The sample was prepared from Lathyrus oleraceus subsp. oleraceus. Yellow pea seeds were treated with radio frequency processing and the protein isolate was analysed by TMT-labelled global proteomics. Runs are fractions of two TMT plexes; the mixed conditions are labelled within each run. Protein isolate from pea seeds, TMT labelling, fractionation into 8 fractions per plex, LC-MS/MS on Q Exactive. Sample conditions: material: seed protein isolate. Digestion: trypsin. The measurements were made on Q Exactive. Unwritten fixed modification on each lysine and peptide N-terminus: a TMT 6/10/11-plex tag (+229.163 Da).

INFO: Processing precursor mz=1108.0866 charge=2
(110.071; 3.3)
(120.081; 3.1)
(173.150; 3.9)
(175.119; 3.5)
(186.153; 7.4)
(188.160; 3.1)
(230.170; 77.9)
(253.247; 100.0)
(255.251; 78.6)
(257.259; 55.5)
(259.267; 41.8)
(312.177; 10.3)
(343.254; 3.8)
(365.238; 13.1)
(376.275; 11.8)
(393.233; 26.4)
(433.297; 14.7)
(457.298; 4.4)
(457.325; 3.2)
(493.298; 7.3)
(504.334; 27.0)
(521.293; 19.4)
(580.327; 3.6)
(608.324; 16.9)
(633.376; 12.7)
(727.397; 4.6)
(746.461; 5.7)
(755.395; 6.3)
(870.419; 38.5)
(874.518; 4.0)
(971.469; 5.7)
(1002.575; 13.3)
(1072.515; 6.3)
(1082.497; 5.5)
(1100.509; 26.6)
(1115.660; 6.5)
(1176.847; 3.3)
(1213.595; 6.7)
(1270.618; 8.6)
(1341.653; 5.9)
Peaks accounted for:
  376.275 y1 +K
  433.297 y2 +G
  504.334 y3 +A
  633.376 y4 +E
  746.461 y5 +I
  874.518 y6 +Q
  1002.575 y8 +GA
  1115.660 y9 +I
  393.233 b1 +Y
  521.293 b2 +Q
  608.324 b3 +S
  755.395 b4 +F
  870.419 b5 +D
  971.469 b6 +T
  1100.509 b7 +E
  1213.595 b8 +I
  1270.618 b9 +G
  1341.653 b10 +A
  1082.497 b7-H2O
  365.238 a1
  493.298 a2
  580.327 a3
  727.397 a4
  1072.515 a7
  120.081 imm(F)
  230.170 whole tag
Best hit: YQSFDTEIGAQIEAGK (confident)
Mods: only the fixed ones
Elemental formula: C93[13C]8H157N21[15N]2O32
Calculated mass: 2214.1574 Da
Share of listed intensity explained: 54%
Bond coverage: 15 of 15
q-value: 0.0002
Protein match: Xylose isomerase (KIW84_040385, A0A9D4XA28)
Protein positions: 430-445
Organism: Pisum sativum
Residues the ladder does not order: none